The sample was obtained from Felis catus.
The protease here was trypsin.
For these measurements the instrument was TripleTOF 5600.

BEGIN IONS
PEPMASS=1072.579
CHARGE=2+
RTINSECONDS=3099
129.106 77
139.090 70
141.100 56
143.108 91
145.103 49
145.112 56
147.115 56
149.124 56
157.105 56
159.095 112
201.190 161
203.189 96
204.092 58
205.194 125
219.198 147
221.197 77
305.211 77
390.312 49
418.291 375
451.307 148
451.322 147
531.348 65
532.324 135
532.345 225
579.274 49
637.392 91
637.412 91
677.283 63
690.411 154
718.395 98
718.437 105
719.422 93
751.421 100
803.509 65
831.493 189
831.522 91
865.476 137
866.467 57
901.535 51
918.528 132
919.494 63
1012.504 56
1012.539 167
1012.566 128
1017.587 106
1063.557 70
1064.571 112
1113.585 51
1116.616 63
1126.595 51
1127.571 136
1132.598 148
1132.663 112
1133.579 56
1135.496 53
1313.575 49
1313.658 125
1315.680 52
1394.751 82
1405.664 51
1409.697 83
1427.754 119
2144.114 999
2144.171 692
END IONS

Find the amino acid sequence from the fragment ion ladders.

The precursor ion at m/z 1072.579 carries charge 2+, so its neutral mass is 2143.143 Da.

From the C-terminus, the y series, with water plus one proton (19.018) as its origin:
y1 451.322: +432.304 = K(+304.21)
y2 637.392: +186.070 = W
y3 751.421: +114.029 = N
y4 865.476: +114.055 = N
y5 1012.539: +147.063 = F
y6 1127.571: +115.032 = D
y ion 1313.658: +186.087 = possibly W, or S + V
The gap from the last y ion to the whole peptide (MH+) is 830.49, which corresponds to an open gap

The b series goes from the N-terminus, and its starting value is a proton (1.007):
b1 418.291: +417.284 = L/I with the terminal +304.21
b2 532.345: +114.054 = N
b4 831.493: +299.148 = possibly L/I + W
b5 918.528: +87.035 = S
b6 1017.587: +99.059 = V

So far the sequence reads (itraq8)-LN<299.148>SVDFNNWK(itraq8), with masses in place of the unread parts. L = Leu or Ile.

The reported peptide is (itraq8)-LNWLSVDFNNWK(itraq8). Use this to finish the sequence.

299.148 Da is WL, whose residues add up to 299.163.
Peptide mass: 2143.168 Da (calculated).

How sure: 99%
Identified fragments: 451.32 -> y1, 637.39 -> y2, 751.42 -> y3, 865.48 -> y4, 1012.54 -> y5, 1127.57 -> y6, 1313.66 -> y8, 418.29 -> b1, 532.35 -> b2, 831.49 -> b4, 918.53 -> b5, 1017.59 -> b6, 1409.70 -> y9-NH3, 690.41 -> a3, 1063.56 -> p-H2O^2+, 305.21 -> intact tag